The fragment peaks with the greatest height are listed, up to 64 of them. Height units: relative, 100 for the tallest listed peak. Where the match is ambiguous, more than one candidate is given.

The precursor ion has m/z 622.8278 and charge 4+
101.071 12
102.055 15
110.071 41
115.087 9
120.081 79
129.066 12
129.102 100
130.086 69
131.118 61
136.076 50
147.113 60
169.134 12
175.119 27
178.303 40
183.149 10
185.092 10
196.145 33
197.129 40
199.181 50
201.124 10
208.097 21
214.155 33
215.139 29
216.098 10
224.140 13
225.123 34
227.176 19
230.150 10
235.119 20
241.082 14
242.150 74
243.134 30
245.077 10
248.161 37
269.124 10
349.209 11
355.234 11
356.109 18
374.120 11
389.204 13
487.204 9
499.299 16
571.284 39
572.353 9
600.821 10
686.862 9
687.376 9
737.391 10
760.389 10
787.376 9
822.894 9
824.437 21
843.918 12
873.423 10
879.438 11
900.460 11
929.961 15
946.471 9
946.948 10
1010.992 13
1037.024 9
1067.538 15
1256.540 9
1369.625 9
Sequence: IQLLEEDLERSEERLNTATTK
Reliability: 0.90
Also possible: none found
Modifications: none
Elemental formula: C104H178N30O40
Matched intensity: 39%
Backbone bonds with an ion: 8 of 20
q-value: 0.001
Order not shown by the fragments: I1-Q2, E6-D7, L8-A18
Fragment ions:
147.113  y1
248.161  y2
349.209  y3
824.437  y14++
946.471  y16++
1010.992  y17++
1067.538  y18++
242.150  b2
355.234  b3
129.102  y1-H2O
130.086  y1-NH3
230.150  y2-H2O
224.140  b2-H2O
225.123  b2-NH3
214.155  a2
356.109  int(EED-H2O)
374.120  int(EED)
487.204  int(LEED)
101.071  immonium Q
102.055  immonium E

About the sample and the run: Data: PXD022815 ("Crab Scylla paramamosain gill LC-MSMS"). Sample organism: Scylla paramamosain. Cleaved with trypsin. How were the spectra acquired? On Orbitrap Fusion Lumos, using HCD.